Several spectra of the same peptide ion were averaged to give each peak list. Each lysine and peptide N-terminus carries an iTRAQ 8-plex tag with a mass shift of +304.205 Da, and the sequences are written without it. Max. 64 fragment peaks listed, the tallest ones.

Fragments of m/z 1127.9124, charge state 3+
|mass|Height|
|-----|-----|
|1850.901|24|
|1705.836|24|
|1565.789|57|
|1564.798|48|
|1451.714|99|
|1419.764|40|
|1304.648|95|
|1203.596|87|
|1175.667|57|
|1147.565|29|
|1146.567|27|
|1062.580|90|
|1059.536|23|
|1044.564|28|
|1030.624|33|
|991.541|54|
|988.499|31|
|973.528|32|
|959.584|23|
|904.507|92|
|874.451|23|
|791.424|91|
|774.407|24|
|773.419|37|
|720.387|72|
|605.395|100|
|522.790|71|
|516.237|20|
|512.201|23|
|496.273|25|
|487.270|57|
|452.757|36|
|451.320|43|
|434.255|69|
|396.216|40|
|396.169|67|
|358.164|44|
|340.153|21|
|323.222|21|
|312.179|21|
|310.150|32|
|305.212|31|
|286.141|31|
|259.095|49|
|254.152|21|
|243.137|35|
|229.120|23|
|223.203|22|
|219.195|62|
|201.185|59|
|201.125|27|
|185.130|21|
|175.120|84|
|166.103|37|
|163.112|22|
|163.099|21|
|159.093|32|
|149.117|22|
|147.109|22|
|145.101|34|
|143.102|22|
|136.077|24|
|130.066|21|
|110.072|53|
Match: ETGQALSALEDLDGLLFTGSANTGYQLHR 0.99
Mods: only the fixed ones | Molecular formula: C140[13C]7H233N40[15N]O50 | Share of listed intensity explained: 58% | From protein: N-succinylglutamate 5-semialdehyde dehydrogenase (astD, P76217) | Location: 202-230 | Order not fixed by the main ion series: T2-Q4, E10-L15, G24-L27
Fragment assignments: y1 175.12, y2 312.18, y6 773.42, y7 874.45, y8 988.50, y9 1059.54, y10 1146.57, y11 1203.60, y12 1304.65, y13 1451.71, y14 1564.80, b1 434.26, b4 720.39, b5 791.42, b6 904.51, b7 991.54, b8 1062.58, b9 1175.67, b5-NH3 774.41, b7-H2O 973.53, b8-H2O 1044.56, int. AL 185.13, int. LS 201.13, int. DL 229.12, int. LE 243.14, int. LDG 286.14, int. LED-H2O 340.15, int. LED 358.16, H immonium 110.07, Y immonium 136.08, tag ion 305.21, y10 13C 1147.57, y14 13C 1565.79

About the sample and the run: Sample origin: Escherichia coli. Fragmentation mode: HCD.